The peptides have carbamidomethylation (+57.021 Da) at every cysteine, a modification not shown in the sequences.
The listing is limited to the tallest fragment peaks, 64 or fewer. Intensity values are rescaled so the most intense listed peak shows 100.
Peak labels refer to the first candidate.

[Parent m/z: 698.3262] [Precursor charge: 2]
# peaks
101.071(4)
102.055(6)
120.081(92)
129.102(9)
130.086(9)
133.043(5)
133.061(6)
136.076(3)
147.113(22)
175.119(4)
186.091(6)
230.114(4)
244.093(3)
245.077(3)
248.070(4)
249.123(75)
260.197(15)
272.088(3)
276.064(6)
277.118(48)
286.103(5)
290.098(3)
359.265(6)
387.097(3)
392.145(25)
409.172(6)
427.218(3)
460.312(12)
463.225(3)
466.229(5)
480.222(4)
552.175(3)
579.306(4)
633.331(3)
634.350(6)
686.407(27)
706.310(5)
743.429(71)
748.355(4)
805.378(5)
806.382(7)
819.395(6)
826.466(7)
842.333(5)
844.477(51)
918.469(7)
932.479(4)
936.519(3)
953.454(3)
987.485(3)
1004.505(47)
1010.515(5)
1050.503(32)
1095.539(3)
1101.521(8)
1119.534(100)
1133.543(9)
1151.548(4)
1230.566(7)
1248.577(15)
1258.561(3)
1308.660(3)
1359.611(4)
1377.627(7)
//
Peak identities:
102.055 imm E
120.081 imm F
129.102 y1-H2O
130.086 y1-NH3
133.043 imm C(cam)
147.113 y1
245.077 internal ED
248.070 internal DC-CO
249.123 a2
260.197 y2
276.064 internal DC
277.118 b2
359.265 y3
392.145 b3
427.218 internal PETV
460.312 y4
552.175 b4
686.407 y6
743.429 y7
826.466 y8-H2O
844.477 y8
987.485 y9-NH3
1004.505 y9
1101.521 y10-H2O
1119.534 y10
1230.566 y11-H2O
1248.577 y11
Ranking:
1. FEDCTGPETVIK [very high]
Bonds covered: 10 of 11; Order not shown by the fragments: P7-E8

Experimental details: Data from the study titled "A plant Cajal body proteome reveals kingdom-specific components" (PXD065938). The specimen is from Nicotiana benthamiana. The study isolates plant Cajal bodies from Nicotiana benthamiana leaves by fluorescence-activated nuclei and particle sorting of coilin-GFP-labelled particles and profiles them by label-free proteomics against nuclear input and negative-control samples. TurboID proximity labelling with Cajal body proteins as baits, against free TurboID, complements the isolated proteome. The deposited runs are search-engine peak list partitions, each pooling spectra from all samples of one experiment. Recorded for this sample: material: leaf nuclear fractions and isolated Cajal bodies; extract: fluorescence-activated sorted nuclei and particles, crosslink reversed; method: label-free, Orbitrap Exploris 480, top20 HCD; pooled peak list. Protein cleavage by trypsin. The software merged each recognised isotope cluster into one peak at charge 1.